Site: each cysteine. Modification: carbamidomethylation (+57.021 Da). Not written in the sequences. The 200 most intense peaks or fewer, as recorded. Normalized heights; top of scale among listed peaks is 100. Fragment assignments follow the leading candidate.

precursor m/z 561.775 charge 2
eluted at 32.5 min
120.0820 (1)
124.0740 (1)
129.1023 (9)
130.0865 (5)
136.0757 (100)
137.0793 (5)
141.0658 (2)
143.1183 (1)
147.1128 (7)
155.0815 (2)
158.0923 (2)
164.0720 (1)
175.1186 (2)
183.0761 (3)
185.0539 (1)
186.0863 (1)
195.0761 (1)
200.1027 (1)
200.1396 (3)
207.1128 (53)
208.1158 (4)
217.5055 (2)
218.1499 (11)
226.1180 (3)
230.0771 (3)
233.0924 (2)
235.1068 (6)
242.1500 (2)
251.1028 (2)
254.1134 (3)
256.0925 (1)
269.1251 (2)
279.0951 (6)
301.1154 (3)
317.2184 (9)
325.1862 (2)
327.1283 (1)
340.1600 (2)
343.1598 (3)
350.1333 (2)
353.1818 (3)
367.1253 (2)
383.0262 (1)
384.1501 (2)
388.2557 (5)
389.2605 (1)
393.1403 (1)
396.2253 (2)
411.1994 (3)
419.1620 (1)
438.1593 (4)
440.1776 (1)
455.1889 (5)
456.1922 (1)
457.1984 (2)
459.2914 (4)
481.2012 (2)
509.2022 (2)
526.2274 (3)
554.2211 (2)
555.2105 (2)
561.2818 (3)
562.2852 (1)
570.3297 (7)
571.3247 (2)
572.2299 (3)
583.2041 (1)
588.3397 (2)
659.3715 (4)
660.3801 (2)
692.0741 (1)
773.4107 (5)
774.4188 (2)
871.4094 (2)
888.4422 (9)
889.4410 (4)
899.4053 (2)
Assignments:
129.10  y1-H2O
130.09  y1-NH3
136.08  Y immonium
137.08  Y immonium isotope
147.11  y1
158.09  internal NA-CO
186.09  internal NA
200.14  y2-H2O
207.11  a2
208.12  a2 isotope
218.15  y2
230.08  internal DN
235.11  b2
242.15  internal AAV
251.10  internal YD-CO
279.10  internal YD
301.12  internal DNA
317.22  y3
343.16  internal AT[+27.9949]AA
350.13  b3
388.26  y4
389.26  y4 isotope
393.14  internal YDN
459.29  y5
570.33  y6-H2O
588.34  y6
659.37  y7
660.38  y7 isotope
773.41  y8
774.42  y8 isotope
871.41  y9-NH3
888.44  y9
889.44  y9 isotope
Call: AYDNAT[+27.9949]AAVAK
Certainty: probable
Modifications: formylation on T6; Formula: C48H75N13O18; Bond coverage: 9 of 10; Precursor neutral mass: 1121.535 Da; Order taken from the database: A1-Y2

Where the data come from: Enzyme: trypsin. Instrument for these spectra: Q Exactive HF.